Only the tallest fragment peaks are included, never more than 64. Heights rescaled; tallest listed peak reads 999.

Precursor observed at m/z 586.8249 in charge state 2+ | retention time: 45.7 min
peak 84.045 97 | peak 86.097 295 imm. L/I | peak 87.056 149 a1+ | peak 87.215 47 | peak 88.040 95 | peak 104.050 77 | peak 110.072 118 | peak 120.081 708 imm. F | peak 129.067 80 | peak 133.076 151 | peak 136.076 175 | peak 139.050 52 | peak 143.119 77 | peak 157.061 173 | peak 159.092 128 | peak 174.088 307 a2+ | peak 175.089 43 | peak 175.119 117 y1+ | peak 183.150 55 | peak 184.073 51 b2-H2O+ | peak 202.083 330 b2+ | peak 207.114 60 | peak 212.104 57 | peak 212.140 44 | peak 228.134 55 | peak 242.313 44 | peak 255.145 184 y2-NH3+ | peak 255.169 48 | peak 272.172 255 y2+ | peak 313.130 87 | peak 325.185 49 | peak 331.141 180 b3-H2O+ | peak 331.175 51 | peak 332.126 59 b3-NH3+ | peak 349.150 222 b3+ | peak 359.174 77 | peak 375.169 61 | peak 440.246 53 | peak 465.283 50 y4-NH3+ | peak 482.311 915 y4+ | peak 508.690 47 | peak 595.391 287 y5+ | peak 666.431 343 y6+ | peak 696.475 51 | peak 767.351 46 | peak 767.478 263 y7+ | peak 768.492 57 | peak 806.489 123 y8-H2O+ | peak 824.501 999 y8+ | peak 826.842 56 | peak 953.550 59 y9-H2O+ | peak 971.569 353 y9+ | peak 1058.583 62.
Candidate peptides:
#1 NSFGTALPIPR: secure
Error: +0.2 ppm; Bond coverage: 8 of 10; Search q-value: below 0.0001; From protein: Uncharacterized protein (FUG_LOCUS562587, A0A4U9EYE1); Location: 80-90; Order not fixed by the main ion series: N1-S2, P8-I9

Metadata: The specimen is from Fusarium graminearum. Experimental condition: extract: stress granule-enriched fraction. Digested with trypsin. Spectrometer: Q Exactive.